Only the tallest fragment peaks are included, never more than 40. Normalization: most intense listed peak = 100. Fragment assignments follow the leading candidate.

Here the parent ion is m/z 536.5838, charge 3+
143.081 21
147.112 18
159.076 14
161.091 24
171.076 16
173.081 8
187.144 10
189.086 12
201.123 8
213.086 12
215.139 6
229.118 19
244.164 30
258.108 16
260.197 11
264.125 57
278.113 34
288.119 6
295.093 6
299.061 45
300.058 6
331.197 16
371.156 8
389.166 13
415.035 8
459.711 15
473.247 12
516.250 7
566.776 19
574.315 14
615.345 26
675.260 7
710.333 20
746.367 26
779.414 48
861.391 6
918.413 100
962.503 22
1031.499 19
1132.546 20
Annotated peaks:
147.112 y1
159.076 internal SA
161.091 a2
171.076 b2-H2O
187.144 internal TI-CO
189.086 b2
215.139 internal TI
244.164 y2
258.108 b3-H2O
288.119 internal SAE
331.197 y3
389.166 internal TSAE
459.711 y9 2+
516.250 y10 2+
566.776 y11 2+
574.315 y5
710.333 y14 2+
746.367 y7
861.391 y8
918.413 y9
1031.499 y10
1132.546 y11
Potential peptides:
1. STSAETIGDGDKDSPK, probability 0.99
Theoretical neutral mass: 1606.7322 Da | Matched intensity: 54% | Neutral mass: 1606.730 Da

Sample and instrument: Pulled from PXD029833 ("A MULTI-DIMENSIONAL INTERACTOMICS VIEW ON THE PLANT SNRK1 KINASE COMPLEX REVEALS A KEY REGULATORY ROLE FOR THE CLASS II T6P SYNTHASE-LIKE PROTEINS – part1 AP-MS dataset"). The sample comes from Arabidopsis thaliana. Proteolysis was carried out with trypsin.